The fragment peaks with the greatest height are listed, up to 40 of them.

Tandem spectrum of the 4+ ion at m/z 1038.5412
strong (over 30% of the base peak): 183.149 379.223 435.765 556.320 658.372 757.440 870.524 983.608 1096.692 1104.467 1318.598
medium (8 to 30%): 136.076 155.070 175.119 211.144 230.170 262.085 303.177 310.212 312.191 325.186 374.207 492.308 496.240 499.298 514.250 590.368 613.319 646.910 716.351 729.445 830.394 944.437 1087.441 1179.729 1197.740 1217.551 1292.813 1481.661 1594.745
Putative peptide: (tmt)-TVNNVLLLTIM(ox)NPIYPITSDVLYTIC(cam)NNC(cam)GPVQR
Chance of being right: 99%
Modified residues: a TMT 6/10/11-plex tag on the N-terminus, oxidation on M11, carbamidomethylation on C26 and carbamidomethylation on C29 | Formula: C180[13C]4H301N46[15N]O55S3 | Mass error: -2.7 ppm | Backbone bonds with an ion: 18 of 33 | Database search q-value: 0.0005 | Residues the ladder does not order: T1-N4, I10-V21, P31-V32
Peak labels:
175.12,y1+
303.18,y2+
499.30,y4+
556.32,y5+
716.35,y6+
830.39,y7+
944.44,y8+
1104.47,y9+
1217.55,y10+
1318.60,y11+
1481.66,y12+
1594.75,y13+
658.37,b4+
757.44,b5+
870.52,b6+
983.61,b7+
1096.69,b8+
1197.74,b9+
1087.44,y9-NH3+
1179.73,b9-H2O+
1292.81,b10-H2O+
729.45,a5+
183.15,PI-CO internal
211.14,PI internal
262.09,M(ox)N internal
312.19,PIT internal
325.19,NPI internal
374.21,PIY internal
514.25,PITSD internal
613.32,PITSDV internal
136.08,imm. Y
230.17,intact tag

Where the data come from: In terms of species, the sample is from Gadus morhua. Sample conditions: material: liver. The peptides result from digestion with trypsin. Precursors were fragmented using HCD; instrument: Q Exactive.